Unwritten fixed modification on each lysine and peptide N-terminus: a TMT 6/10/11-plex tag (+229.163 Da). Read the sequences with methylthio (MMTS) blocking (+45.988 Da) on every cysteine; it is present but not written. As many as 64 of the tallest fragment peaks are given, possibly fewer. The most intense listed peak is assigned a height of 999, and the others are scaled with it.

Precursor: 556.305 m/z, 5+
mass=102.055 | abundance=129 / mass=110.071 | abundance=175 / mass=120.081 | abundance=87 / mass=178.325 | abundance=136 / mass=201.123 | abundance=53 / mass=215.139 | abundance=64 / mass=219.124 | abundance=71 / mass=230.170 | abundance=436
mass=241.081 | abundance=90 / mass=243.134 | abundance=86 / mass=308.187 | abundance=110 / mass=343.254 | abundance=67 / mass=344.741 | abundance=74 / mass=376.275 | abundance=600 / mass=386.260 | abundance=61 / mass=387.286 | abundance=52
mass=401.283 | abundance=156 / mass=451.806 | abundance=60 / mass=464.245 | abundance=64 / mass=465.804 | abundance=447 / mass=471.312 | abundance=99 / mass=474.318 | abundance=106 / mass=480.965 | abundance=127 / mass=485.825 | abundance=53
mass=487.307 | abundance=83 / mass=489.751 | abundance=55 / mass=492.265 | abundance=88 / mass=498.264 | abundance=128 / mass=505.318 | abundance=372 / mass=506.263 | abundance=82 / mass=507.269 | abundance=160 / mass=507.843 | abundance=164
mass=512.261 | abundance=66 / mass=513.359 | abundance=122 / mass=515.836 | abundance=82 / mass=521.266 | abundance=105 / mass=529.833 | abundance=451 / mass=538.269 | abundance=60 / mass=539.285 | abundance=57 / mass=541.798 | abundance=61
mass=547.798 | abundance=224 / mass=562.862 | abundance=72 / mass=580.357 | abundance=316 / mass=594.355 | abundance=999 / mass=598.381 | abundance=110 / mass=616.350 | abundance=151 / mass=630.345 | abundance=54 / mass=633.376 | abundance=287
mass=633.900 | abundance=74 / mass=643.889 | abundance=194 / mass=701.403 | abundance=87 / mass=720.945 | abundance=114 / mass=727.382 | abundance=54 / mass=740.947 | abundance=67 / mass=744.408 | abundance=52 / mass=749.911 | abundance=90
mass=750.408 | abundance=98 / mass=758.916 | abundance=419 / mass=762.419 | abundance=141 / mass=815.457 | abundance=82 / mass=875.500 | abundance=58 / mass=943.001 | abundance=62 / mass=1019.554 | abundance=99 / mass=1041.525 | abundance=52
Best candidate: TKLEQQ[Deamidated]VDDLEGSLEQEK, probability 95%
Modifications: deamidation on Q6
Molecular formula: C111[13C]12H204N25[15N]3O43
Calculated monoisotopic mass: 2776.4951 Da
Explained intensity: 62%
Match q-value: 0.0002
Order not shown by the fragments: T1-K2, G12-S13
Fragment annotation: 102.055 Imm-E, 201.123 SL internal, 215.139 LE-28 internal, 230.170 tag ion, 243.134 LE internal, 308.187 y3-18^2, 344.741 b2^2, 376.275 y1, 401.283 b3^2, 465.804 b4^2, 487.307 y2-18, 505.318 y2, 529.833 b5^2, 594.355 b6^2, 616.350 y3-17, 633.376 y3, 643.889 b7^2, 701.403 b8^2, 744.408 y4-18, 749.911 b9-18^2, 750.408 b9-17^2, 758.916 b9^2, 762.419 y4, 815.457 b10^2, 875.500 y5, 943.001 b13-18^2, 1019.554 y7

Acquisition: Source species: Mus musculus. Recorded for this sample: strain: C57BL/6J; material: quadriceps muscle; extract: TiO2 phosphopeptide enrichment (acetyl-lysine flow-through); sex: female; mixed groups: young, aged, aged + Corylin, pooled reference. Enzyme: trypsin. Acquired on Orbitrap Fusion Lumos.